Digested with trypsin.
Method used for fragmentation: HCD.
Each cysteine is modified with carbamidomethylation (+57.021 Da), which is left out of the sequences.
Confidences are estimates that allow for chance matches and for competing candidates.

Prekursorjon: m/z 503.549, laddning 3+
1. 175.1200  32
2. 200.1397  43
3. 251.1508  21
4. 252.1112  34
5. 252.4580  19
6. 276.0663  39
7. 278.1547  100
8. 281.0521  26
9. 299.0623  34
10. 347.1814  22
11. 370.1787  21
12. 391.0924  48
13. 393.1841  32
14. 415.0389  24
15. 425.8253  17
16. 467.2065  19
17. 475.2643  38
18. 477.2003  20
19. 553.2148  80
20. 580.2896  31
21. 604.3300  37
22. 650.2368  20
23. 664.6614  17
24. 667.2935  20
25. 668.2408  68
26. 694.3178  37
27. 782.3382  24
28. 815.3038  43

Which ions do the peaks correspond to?
278.1547 is y2, 393.1841 is y3, 553.2148 is y4, 668.2408 is y5, 815.3038 is y6, 580.2896 is b5, 694.3178 is b6, 650.2368 is y5-H2O, 347.1814 is b3-H2O, 200.1397 is a2, 251.1508 is internal IH, 252.1112 is internal HN, 276.0663 is internal DC, 391.0924 is internal DCD

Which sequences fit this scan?
NIHNTNFDCDMK (0.99)